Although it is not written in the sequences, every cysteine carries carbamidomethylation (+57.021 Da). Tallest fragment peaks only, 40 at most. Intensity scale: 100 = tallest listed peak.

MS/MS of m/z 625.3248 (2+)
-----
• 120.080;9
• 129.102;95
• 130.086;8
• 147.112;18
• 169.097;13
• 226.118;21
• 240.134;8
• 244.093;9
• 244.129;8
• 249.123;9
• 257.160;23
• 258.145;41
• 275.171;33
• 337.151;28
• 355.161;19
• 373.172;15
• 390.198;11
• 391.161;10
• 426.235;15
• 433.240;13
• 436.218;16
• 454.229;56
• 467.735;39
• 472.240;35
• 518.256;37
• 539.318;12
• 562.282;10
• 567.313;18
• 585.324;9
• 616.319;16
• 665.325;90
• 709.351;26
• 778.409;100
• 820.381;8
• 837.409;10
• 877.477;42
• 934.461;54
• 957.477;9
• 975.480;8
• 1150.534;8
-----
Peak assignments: 147.112 is y1 +K, 275.171 is y2 +Q, 390.198 is y3 +D, 518.256 is y5 +GA, 665.325 is y6 +F, 778.409 is y7 +I, 877.477 is y8 +V, 373.172 is b3 +EDK, 472.240 is b4 +V, 585.324 is b5 +I, 975.480 is b9, 129.102 is y1-H2O, 130.086 is y1-NH3, 257.160 is y2-H2O, 258.145 is y2-NH3, 355.161 is b3-H2O, 454.229 is b4-H2O, 567.313 is b5-H2O, 616.319 is precursor-H2O++, 244.093 is internal DQ, 244.129 is internal DK, 391.161 is internal FGAD, 120.080 is imm. F
Interpretation: EDKVIFGADQK
Probability correct: 99%
Alternative assignments: none
Modifications: none
Calculated monoisotopic mass: 1248.6350 Da
Precursor mass error: +0.0 ppm
Explained intensity: 70%
Measured neutral mass: 1248.635 Da
Order taken from the database: E1-K3, G7-A8
Probably co-isolated: VSEPQFEGQTK, charge 2, m/z 625.31; its peaks: 433.240 is y4, 562.282 is y5, 709.351 is y6, 837.409 is y7, 934.461 is y8, 1150.534 is y10

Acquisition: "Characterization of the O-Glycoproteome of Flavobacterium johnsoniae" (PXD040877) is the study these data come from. Material from Flavobacterium johnsoniae UW101 was analysed. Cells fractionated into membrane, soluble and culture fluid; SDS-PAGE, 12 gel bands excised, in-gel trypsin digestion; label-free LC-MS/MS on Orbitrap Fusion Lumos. Protease used: trypsin. Measured on Orbitrap Fusion Lumos.